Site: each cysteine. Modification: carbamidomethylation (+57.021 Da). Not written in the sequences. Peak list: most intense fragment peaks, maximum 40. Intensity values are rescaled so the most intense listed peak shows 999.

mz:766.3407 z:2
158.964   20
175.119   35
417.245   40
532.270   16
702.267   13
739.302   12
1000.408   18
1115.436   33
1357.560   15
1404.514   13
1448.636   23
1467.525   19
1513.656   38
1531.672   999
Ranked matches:
1) (+26.02)-GGSGGGGGESRDDIER 0.35
2) other 0.65
Assigned peaks:
1531.672: prec
417.245: y3
175.119: y1
1115.436: b13
1448.636: y15
1000.408: b12
532.270: y4
1357.560: b15

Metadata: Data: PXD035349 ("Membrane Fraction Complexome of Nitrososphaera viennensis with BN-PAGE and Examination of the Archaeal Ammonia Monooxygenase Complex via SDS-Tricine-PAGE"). Derived from Nitrososphaera viennensis EN76. Experimental condition: strain: EN76; material: membrane fraction; medium: freshwater medium with ammonium chloride and pyruvate; setting: continuous bioreactor culture; extract: n-dodecyl-beta-D-maltoside solubilised membrane proteins, gel bands. Proteolysis was carried out with trypsin. Mass spectrometer: Q Exactive HF. Fragments with a clear isotope pattern were recalculated as singly charged ions.